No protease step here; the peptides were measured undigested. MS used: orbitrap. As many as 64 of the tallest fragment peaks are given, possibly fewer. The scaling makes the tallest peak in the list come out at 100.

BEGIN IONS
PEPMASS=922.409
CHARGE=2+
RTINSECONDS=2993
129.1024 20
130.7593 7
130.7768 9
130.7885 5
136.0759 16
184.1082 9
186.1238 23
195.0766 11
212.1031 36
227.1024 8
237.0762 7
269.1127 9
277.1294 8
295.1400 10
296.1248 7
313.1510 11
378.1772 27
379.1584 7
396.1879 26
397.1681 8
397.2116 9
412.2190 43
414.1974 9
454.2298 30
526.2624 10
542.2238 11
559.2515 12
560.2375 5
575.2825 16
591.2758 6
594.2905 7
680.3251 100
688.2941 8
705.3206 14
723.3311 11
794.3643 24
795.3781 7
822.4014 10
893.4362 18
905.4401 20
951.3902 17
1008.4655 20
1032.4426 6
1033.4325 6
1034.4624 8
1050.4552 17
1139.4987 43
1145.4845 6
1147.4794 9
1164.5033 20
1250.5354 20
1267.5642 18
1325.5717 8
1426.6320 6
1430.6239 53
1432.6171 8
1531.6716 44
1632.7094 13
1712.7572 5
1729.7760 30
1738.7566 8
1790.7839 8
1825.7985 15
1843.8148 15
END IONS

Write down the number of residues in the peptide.
It contains 16 residues.

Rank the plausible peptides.
  NPTTYQMDVNPEGKYS (99%)

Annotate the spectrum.
- imm. Y, 136.0759
- a2, 184.1082
- int GK, 186.1238
- b2-NH3, 195.0766
- b2, 212.1031
- int PE, 227.1024
- y2, 269.1127
- b3-H2O, 295.1400
- b3-NH3, 296.1248
- b3, 313.1510
- b4-H2O, 396.1879
- b4-NH3, 397.1681
- y3, 397.2116
- int PEGK, 412.2190
- b4, 414.1974
- y4, 454.2298
- b5-H2O, 559.2515
- b5-NH3, 560.2375
- int PEGKY, 575.2825
- int PTTYQ, 591.2758
- y6, 680.3251
- b6-NH3, 688.2941
- b6, 705.3206
- y7, 794.3643
- y8, 893.4362
- b8, 951.3902
- y9, 1008.4655
- b9-H2O, 1032.4426
- b9-NH3, 1033.4325
- b9, 1050.4552
- y10, 1139.4987
- b10-NH3, 1147.4794
- b10, 1164.5033
- y11-NH3, 1250.5354
- y11, 1267.5642
- y12, 1430.6239
- y13, 1531.6716
- y14, 1632.7094
- y15-NH3, 1712.7572
- y15, 1729.7760
- precursor, 1843.8148

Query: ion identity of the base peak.
You are looking at y6 at m/z 680.3251, which corresponds to the last 6 residues (PEGKYS), charge 1+.

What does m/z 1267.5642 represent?
m/z 1267.5642 corresponds to y11, i.e. the last 11 residues (QMDVNPEGKYS), charge 1+.

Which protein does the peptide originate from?
Epidermal growth factor receptor (EGFR, P00533), residues 271 to 286.

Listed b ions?
b2, b3, b4, b6, b8, b9 and b10.